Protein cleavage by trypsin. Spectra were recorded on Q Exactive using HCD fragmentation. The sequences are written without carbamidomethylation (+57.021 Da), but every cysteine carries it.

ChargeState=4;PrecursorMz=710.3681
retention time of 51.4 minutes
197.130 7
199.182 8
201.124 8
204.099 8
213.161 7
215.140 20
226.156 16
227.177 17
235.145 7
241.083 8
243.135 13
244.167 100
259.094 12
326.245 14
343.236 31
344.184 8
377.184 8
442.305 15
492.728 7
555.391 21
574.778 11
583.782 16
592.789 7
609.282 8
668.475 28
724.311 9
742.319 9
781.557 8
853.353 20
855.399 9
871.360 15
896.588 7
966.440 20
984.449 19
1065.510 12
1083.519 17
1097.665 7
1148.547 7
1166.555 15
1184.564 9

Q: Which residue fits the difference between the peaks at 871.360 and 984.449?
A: For a gap of 113.089, the match is leucine or isoleucine (L/I), with residue mass 113.084.

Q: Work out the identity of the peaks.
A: y2 = 244.167, y3 = 343.236, y4 = 442.305, y5 = 555.391, y6 = 668.475, y7 = 781.557, y8 = 896.588, y11 = 1097.665, b6 = 742.319, b7 = 871.360, b8 = 984.449, b8^2 = 492.728, b9 = 1083.519, b10 = 1184.564, b10^2 = 592.789, y2-H2O = 226.156, b5-H2O = 609.282, b6-H2O = 724.311, b7-H2O = 853.353, b8-H2O = 966.440, b9-H2O = 1065.510, b10-H2O = 1166.555, b10-H2O^2 = 583.782, VP internal = 197.130, IL-CO internal = 199.182, VT internal = 201.124, LV internal = 213.161, TL internal = 215.140, IL internal = 227.177, EE-H2O internal = 241.083, EL internal = 243.135, EE internal = 259.094, LLV internal = 326.245, TLE internal = 344.184

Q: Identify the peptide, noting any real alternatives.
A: EPRPM[+15.9949]DELVTLEEADGGSDILLVVPK
Match confidence: 99%

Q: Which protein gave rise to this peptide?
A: Calcium-binding and coiled-coil domain-containing protein 1 (CALCOCO1, Q9P1Z2), residues 120 to 145.

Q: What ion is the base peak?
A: The peak at m/z 244.167 belongs to y2, i.e. the last 2 residues (PK), charge 1+.